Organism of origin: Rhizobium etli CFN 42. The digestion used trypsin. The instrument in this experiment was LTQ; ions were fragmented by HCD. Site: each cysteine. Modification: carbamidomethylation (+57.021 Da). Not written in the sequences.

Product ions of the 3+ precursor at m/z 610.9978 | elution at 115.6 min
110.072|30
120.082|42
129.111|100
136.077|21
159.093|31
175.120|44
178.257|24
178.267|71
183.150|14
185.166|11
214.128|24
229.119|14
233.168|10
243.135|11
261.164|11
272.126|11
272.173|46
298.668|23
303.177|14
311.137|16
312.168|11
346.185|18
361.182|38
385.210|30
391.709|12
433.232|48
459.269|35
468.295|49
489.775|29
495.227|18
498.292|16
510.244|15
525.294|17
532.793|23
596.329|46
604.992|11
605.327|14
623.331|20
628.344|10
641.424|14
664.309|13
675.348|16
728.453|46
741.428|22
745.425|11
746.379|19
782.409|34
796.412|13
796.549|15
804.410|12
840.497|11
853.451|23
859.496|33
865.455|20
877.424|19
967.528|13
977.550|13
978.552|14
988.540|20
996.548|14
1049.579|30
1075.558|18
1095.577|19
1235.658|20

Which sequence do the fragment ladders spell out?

Neutral mass 1829.972 Da (precursor m/z 610.9978, 3+).

The y ladder begins at 19.018 (water plus a proton) and is read from the C-terminus:
y1 175.120: +156.102 = R
y3 346.185: +171.065 = a gap consistent with G + N
y4 459.269: +113.084 = L/I
y5 596.329: +137.060 = H
y6 782.409: +186.080 = W
y7 853.451: +71.042 = A
y9 1095.577: +242.126 = a gap consistent with E + L/I, or K + N
Subtracting the last y ion from MH+: 735.40 = residues left unassigned

b series, read from the N-terminus, beginning at a proton (1.007):
b(n) 510.244: +509.237 = residues left unassigned
b(n) 623.331: +113.087 = L/I
b(n) 865.455: +242.124 = a gap consistent with E + L/I, or K + N
b(n) 1049.579: +184.124 = a gap consistent with A + L/I
b(n) 1235.658: +186.079 = W

From b 623.331, y 1095.577 and the neutral mass: 113.08 = L/I
From b 865.455, y 1095.577 and the neutral mass: 129.05 = E
From b 865.455, y 853.451 and the neutral mass: 113.08 = L/I

Partial sequence: (509.237 Da)LLELAWHL(171.065 Da)R. L = Leu or Ile.

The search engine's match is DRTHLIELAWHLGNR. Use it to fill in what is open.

Gap 509.237 -> DRTH (509.235)
Gap 171.065 -> GN (171.064)
Total: 1829.965 Da calculated, 1829.972 Da from the precursor.

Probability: 0.99
What each peak is: 110.07 is imm H; 159.09 is imm W; 175.12 is y1; 298.67 is y5++; 312.17 is b5++; 346.19 is y3; 391.71 is y6++; 433.23 is b7++; 459.27 is y4; 489.78 is b8++; 510.24 is b4; 525.29 is b9++; 596.33 is y5; 604.99 is parent-H2O+++; 605.33 is parent-NH3+++; 623.33 is b5; 782.41 is y6; 853.45 is y7; 865.46 is b7; 1049.58 is b9; 1095.58 is y9; 1235.66 is b10